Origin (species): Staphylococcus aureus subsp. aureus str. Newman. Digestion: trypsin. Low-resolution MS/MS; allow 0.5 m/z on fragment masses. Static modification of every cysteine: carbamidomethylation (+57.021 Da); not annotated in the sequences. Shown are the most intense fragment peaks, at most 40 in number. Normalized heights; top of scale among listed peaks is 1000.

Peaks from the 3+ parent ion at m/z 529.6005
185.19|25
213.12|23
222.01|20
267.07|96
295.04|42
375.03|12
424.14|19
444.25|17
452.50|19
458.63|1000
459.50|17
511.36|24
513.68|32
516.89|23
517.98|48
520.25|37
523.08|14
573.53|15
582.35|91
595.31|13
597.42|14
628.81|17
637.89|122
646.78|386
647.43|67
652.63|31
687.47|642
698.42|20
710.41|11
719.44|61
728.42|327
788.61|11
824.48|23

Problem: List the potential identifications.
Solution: MYELNTHTGEIIR(+10.01)
Assignment confidence: confident
Alternative assignments: none

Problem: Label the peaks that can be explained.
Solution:
  185.19 y1
  267.07 a2
  295.04 b2
  516.89 y9-H2O²⁺
  582.35 y10²⁺
  637.89 y11-H2O²⁺
  646.78 y11²⁺
  698.42 y6
  719.44 y12-H2O²⁺
  728.42 y12²⁺